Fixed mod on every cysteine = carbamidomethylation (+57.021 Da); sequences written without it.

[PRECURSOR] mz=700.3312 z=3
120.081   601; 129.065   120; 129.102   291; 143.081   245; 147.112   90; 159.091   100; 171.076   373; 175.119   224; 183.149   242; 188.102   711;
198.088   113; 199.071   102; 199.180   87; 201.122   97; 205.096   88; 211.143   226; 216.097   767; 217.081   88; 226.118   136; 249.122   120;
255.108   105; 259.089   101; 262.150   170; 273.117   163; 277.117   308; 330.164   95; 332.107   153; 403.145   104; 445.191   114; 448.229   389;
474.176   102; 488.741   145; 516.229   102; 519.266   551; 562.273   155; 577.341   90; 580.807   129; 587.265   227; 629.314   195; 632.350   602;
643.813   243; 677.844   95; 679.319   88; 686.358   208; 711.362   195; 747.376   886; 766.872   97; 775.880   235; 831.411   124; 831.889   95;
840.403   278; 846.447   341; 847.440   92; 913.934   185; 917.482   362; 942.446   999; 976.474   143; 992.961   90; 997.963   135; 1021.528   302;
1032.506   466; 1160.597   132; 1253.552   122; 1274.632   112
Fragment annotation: immonium F = 120.081, immonium W = 159.091, y1 = 175.119, a2 = 188.102, b2-H2O = 198.088, b2-NH3 = 199.071, internal-GF = 205.096, b2 = 216.097, internal-FE-CO = 249.122, b3-H2O = 255.108, internal-EE = 259.089, y2 = 262.150, b3 = 273.117, internal-FE = 277.117, y3 = 448.229, y4 = 519.266, y10 2+ = 580.807, y11-NH3 2+ = 629.314, y5 = 632.350, y12 2+ = 711.362, y6 = 747.376, y13-H2O 2+ = 766.872, y13 2+ = 775.880, y14-NH3 2+ = 831.889, y14 2+ = 840.403, y7 = 846.447, y15 2+ = 913.934, y8 = 917.482, y16 2+ = 942.446, y9 = 1032.506, y10 = 1160.597
Proposed sequence: NTGFEEFNKDAVDLAWSR
Assignment confidence: 99%
Competing matches: -
Mods: none; Chemical formula: C93H135N25O31; Theoretical neutral mass: 2097.9756 Da; Error: -1.8 ppm; Intensity explained: 66%; Cleavages seen: 15 of 17; Precursor neutral mass: 2097.972 Da

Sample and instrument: The biological material was derived from Marchantia polymorpha. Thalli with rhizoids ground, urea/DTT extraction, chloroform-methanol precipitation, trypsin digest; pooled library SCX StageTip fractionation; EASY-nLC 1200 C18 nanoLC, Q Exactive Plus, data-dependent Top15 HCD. Sample conditions: run type: fraction series; material: thallus with rhizoids; pooled conditions: Tak-1, Tak-2, Mpfer-1, Mpmri-1; extract: strong cation exchange fractionation; fraction: SCX fraction 7. Digestion: trypsin. Fragmentation: HCD; instrument: Q Exactive Plus.